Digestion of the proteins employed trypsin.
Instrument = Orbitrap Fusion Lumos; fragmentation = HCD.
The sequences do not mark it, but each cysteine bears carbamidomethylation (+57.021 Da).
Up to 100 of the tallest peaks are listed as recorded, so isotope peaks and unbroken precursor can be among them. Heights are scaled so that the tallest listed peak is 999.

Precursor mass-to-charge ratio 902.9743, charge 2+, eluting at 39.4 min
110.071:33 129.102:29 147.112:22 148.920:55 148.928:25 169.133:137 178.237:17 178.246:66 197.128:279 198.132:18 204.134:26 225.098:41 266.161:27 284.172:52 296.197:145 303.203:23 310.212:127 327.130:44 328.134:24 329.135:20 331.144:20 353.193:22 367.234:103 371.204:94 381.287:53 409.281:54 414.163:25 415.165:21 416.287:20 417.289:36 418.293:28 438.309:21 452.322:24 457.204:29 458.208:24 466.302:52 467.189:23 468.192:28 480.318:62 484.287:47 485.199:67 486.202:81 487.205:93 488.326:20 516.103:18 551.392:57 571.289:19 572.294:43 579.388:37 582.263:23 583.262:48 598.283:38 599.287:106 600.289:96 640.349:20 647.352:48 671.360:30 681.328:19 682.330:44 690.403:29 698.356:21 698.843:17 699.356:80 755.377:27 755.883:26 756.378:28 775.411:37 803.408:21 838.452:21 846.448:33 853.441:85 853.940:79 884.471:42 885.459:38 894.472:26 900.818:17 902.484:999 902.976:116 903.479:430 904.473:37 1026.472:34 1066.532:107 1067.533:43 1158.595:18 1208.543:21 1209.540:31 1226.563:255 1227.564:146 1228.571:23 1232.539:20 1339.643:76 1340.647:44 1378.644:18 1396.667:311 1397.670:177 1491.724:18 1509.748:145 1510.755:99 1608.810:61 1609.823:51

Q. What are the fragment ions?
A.
mz,ion
147.112,y1 +K
284.172,y2 +H
371.204,y3 +S
484.287,y4 +I
647.352,y5 +Y
775.411,y6 +Q
846.448,y7 +A
1066.532,y9 +YG
1226.563,y10 +C
1339.643,y11 +I
1396.667,y12 +G
698.843,y12 2+
1509.748,y13 +L
755.377,y13 2+
1608.810,y14 +V
853.441,y15 2+ +P
197.128,b2 +VP
296.197,b3 +V
409.281,b4 +L
466.302,b5 +G
579.388,b6 +I
1158.595,b11
129.102,y1-H2O
266.161,y2-H2O
353.193,y3-H2O
885.459,y8-H2O
1208.543,y10-H2O
1209.540,y10-NH3
884.471,b8-H2O
169.133,a2
381.287,a4
438.309,a5
551.392,a6
902.976,precursor 2+
225.098,internal SH
310.212,internal PVL
331.144,internal GIC
367.234,internal PVLG
480.318,internal PVLGI
640.349,internal PVLGIC
110.071,imm. H
198.132,b2 M+1
755.883,y13 2+ M+1
756.378,y13 2+ M+2
853.940,y15 2+ M+1
1067.533,y9 M+1
1227.564,y10 M+1
1228.571,y10 M+2
1340.647,y11 M+1
1397.670,y12 M+1
1510.755,y13 M+1
1609.823,y14 M+1

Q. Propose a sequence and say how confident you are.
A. VPVLGICYGAQYISHK - almost certain, 99%

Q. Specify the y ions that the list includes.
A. y1, y2, y3, y4, y5, y6, y7, y9, y10, y11, y12, y13, y14 and y15.